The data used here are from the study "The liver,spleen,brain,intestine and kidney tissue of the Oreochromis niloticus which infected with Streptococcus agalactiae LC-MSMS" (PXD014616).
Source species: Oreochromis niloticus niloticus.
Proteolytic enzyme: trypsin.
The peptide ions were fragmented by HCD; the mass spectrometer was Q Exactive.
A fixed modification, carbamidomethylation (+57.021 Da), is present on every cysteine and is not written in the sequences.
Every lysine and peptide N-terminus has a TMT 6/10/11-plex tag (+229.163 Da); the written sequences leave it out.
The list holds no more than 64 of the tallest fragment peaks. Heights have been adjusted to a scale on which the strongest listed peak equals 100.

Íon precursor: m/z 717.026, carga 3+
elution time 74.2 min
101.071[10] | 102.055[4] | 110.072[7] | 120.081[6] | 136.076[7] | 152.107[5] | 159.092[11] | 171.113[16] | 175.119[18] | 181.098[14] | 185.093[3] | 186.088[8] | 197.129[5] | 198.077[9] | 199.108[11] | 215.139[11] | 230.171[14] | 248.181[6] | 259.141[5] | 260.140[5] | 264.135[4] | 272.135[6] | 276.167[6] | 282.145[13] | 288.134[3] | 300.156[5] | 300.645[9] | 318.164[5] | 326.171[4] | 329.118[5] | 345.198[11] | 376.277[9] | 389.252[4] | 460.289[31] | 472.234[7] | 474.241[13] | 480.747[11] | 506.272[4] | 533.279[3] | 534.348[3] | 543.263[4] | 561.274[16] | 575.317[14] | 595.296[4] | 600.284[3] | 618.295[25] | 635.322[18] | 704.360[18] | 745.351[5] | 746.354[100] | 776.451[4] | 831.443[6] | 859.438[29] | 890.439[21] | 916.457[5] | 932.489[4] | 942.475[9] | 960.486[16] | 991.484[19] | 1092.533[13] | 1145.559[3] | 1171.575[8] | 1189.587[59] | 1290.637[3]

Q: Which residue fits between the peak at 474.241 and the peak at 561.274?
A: The spacing comes out at 87.033. That corresponds to serine (S), residue mass 87.032.

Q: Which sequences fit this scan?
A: DESGQLTPTTWEDALTR (prob. 99%)

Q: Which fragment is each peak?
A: imm(Q) at 101.071; imm(E) at 102.055; imm(W) at 159.092; internal TP-28 at 171.113; y1 at 175.119; internal TP-18 at 181.098; internal GQ at 186.088; internal LT-18 at 197.129; internal TP at 199.108; internal LT at 215.139; whole tag at 230.171; y2-17 at 259.141; internal TW-28 at 260.140; y2 at 276.167; internal TPT-18 at 282.145; internal TW at 288.134; internal TPT at 300.156; b1 at 345.198; y3 at 389.252; y4 at 460.289; b2 at 474.241; a3 at 533.279; b3-18 at 543.263; b3 at 561.274; y5 at 575.317; y10(2+) at 595.296; b4-18 at 600.284; b4 at 618.295; y6 at 704.360; b5 at 746.354; a6 at 831.443; b6 at 859.438; y7 at 890.439; a7 at 932.489; b7-18 at 942.475; b7 at 960.486; y8 at 991.484; y9 at 1092.533; y10-18 at 1171.575; y10 at 1189.587; y11 at 1290.637

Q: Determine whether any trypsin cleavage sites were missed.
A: No missed sites.

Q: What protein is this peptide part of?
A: NADH-ubiquinone oxidoreductase 75 kDa subunit, mitochondrial (NDUFS1, I3KDG7), residues 329 to 345.

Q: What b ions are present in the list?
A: b1, b2, b3, b4, b5, b6 and b7.